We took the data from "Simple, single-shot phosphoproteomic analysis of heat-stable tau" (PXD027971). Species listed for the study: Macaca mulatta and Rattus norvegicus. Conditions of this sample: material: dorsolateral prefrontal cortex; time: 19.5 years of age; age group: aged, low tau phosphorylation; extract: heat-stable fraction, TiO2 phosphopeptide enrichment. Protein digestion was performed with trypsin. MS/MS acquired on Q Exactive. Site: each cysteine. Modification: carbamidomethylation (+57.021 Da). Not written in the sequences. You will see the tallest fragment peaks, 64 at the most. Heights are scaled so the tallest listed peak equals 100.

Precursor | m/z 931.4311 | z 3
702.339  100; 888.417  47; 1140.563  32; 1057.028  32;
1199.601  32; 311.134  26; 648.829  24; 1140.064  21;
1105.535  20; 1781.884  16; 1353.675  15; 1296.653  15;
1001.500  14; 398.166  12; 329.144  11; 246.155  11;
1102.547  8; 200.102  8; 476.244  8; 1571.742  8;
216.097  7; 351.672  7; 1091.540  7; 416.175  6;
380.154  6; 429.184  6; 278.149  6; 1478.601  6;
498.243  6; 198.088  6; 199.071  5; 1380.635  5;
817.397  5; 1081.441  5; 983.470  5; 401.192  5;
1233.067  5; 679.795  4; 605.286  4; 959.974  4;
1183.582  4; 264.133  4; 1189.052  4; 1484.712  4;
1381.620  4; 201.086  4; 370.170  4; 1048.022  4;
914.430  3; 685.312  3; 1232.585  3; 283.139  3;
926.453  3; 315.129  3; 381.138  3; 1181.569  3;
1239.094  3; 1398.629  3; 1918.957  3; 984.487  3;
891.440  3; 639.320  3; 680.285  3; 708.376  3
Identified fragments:
198.088 → int QS-H2O
200.102 → int AQ
201.086 → b2
216.097 → int QS
246.155 → y2
311.134 → b3-H2O
329.144 → b3
351.672 → y6++
398.166 → b4-H2O
416.175 → b4
476.244 → y4
605.286 → y5
648.829 → y11++
685.312 → y6-NH3
702.339 → y6
888.417 → y7
891.440 → y16++
959.974 → y17++
1001.500 → y8
1048.022 → y19-H2O++
1057.028 → y19++
1091.540 → y20-H3PO4++
1102.547 → y9
1140.064 → y21-H3PO4++
1140.563 → y21-H3PO4++ iso1
1183.582 → y22-H3PO4++
1189.052 → y21++
1199.601 → y10
1296.653 → y11
1353.675 → y12
1398.629 → b14-H3PO4
1478.601 → b14-H2O
1484.712 → y13
1571.742 → y14
1781.884 → y16
Candidate peptides: {"EAQSPS[Phospho]PPHPISMGPPTLWPETEAR": "firm, 99%"}
Chemical formula: C120H183N32O41PS
Monoisotopic mass: 2791.2677 Da
Mass error: +1.4 ppm
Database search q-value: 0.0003
Neutral mass: 2791.271 Da